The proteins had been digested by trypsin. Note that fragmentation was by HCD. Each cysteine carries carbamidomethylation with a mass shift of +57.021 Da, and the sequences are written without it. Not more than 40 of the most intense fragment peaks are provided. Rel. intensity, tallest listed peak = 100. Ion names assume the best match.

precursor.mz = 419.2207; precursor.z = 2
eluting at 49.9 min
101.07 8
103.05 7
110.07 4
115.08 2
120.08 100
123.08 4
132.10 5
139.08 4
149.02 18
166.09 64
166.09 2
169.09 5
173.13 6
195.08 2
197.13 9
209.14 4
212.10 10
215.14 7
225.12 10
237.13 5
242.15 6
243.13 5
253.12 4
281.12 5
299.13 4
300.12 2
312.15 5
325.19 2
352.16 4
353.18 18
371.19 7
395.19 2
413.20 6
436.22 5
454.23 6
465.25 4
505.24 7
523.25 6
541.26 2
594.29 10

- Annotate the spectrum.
  101.07 [imm Q], 120.08 [imm F], 166.09 [y1], 215.14 [a2], 225.12 [b2-H2O], 242.15 [int(LQ)], 243.13 [b2], 353.18 [b3-H2O], 371.19 [b3], 454.23 [b4-H2O], 541.26 [b5-H2O]

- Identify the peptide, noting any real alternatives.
  ELQTSIF
Assignment confidence: 0.85

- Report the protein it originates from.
  ER membrane protein complex subunit 3 (EMC3, Q9P0I2, Homo sapiens), residues 255 to 261.

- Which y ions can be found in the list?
  y1.